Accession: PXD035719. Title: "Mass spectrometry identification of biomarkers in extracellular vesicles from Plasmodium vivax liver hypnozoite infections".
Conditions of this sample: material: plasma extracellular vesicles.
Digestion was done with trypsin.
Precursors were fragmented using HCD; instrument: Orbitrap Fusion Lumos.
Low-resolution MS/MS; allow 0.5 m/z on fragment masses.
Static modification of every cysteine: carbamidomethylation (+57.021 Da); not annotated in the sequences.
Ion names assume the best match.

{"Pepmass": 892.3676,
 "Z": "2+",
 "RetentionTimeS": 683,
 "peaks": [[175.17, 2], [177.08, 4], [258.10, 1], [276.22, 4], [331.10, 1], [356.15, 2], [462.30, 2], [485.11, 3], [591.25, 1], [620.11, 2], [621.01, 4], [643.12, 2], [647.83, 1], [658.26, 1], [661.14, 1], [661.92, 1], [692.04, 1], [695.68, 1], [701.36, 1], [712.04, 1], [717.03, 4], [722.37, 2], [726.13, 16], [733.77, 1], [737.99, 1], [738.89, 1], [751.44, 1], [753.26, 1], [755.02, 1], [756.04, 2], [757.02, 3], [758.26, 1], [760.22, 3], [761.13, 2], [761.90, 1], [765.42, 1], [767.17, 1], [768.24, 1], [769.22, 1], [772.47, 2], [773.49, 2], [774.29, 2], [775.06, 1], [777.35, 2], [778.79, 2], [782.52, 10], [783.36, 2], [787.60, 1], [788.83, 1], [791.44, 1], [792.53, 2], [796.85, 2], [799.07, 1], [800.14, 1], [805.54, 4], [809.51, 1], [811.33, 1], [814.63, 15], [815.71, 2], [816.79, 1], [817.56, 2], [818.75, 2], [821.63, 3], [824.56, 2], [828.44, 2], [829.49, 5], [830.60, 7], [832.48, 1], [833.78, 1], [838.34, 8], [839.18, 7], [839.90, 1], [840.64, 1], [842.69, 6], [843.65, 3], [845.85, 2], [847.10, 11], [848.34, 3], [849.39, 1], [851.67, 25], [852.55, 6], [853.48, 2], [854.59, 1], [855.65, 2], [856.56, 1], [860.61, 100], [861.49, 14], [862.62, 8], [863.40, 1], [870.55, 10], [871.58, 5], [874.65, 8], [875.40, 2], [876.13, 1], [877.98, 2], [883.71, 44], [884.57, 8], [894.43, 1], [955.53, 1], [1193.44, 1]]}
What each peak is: [(276.22, "y2"), (462.30, "y4"), (485.11, "b4"), (829.49, "b8"), (805.54, "b15(2+)"), (883.71, "precursor-H2O(2+)")]
Putative IDs: {"M(ox)ADEAGSEAHREGETR, carrying a sodium ion in place of a proton (+21.982 Da) at an undetermined site": "moderate, 70%", "another sequence or form": "very low, 30%"}
Observed mass: 1782.721 Da